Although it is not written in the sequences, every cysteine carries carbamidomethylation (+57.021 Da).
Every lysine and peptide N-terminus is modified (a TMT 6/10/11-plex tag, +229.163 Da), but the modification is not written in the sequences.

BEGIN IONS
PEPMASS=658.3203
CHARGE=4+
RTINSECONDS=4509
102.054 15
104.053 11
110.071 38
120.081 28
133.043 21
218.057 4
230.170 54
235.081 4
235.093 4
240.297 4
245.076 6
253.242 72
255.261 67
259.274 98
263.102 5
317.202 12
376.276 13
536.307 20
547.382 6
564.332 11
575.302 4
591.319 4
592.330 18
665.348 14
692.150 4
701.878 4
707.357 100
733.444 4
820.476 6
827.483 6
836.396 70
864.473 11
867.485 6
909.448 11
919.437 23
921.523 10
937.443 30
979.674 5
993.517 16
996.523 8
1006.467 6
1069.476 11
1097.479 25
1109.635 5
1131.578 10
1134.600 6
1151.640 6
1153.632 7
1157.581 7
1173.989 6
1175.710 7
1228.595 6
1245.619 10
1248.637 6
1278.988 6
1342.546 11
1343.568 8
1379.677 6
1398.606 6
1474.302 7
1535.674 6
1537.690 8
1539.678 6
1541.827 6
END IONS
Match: SQFDETCMNHEKECK
Estimated confidence: 0.99
Elemental formula: C101[13C]12H179N26[15N]3O36S3; Calculated monoisotopic mass: 2629.2543 Da; Bond coverage: 12 of 14; Protein match: Rootletin (MGAL_10B030738, A0A8B6DTX0); Protein positions: 1161-1175; Precursor neutral mass: 2629.252 Da; Order taken from the database: Q2-F3, E11-K12
Explained peaks:
b4: 707.357
b5: 836.396
cleaved tag: 230.170
immonium H: 110.071
b6: 937.443
immonium F: 120.081
b7: 1097.479
b6-H2O: 919.437
immonium C(cam): 133.043
y2: 536.307
b3: 592.330
immonium E: 102.054
y3: 665.348
y1: 376.276
b1: 317.202
a7: 1069.476
b9: 1342.546
a6: 909.448
a3: 564.332
immonium M: 104.053
int DE: 245.076
y5: 1151.640
int FD: 263.102
y7++: 701.878
b3-NH3: 575.302

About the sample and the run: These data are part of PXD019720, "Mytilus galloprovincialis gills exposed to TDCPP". Derived from Mytilus galloprovincialis. Experimental condition: run type: fraction series; material: gills; mixed conditions: control, solvent control (acetone) and TDCPP 10 µg/L at 7 and 28 days; extract: high pH reversed-phase peptide fraction; fraction: fraction 3. Protein cleavage by trypsin. Measurements were performed with LTQ Orbitrap Elite as the instrument.